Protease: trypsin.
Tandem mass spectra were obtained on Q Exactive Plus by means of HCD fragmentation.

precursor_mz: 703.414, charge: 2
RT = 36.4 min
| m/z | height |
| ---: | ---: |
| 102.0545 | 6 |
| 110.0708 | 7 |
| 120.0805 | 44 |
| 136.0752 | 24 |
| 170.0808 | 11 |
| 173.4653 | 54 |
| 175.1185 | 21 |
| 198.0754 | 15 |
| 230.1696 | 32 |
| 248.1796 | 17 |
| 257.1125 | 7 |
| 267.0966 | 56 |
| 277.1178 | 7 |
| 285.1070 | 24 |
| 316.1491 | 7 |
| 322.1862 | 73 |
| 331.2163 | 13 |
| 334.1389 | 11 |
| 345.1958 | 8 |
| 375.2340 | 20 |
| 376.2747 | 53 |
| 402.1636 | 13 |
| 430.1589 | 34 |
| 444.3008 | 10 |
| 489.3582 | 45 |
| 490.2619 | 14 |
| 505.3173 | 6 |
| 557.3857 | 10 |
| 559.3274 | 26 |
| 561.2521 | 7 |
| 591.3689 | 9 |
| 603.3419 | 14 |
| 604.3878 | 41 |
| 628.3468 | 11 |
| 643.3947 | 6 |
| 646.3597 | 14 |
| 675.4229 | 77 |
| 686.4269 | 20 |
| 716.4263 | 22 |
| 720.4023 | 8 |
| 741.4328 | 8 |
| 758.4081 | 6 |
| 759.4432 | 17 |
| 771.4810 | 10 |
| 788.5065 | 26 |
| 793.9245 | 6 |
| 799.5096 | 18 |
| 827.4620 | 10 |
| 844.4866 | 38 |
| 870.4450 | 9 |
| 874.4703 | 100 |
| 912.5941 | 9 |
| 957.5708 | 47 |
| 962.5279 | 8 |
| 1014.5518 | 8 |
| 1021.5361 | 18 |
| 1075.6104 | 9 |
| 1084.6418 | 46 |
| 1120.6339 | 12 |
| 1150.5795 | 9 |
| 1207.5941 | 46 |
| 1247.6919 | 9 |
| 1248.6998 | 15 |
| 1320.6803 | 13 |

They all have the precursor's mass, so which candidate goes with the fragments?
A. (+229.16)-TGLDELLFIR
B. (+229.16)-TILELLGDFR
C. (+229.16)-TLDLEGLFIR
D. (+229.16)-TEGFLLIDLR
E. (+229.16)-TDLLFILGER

Select B ((+229.16)-TILELLGDFR).

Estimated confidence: 0.99
Annotated peaks:
322.1862,y2
1084.6418,b8
120.0805,imm(F)
230.1696,cleaved tag
175.1185,y1
686.4269,b4
799.5096,b5
331.2163,b1
444.3008,b2
557.3857,b3
912.5941,b6
1075.6104,y9
962.5279,y8
720.4023,y6
102.0545,imm(E)
Likely interfering peptide: (+229.16)-DTISLDFEGLIADIK(+229.16)/3 at m/z 703.40, with y1 376.2747, y2 489.3582, b3 559.3274, y3 604.3878, b4 646.3597, y4 675.4229, b5 759.4432, y5 788.5065, b6 874.4703, b7 1021.5361, b8 1150.5795, b9 1207.5941, b10 1320.6803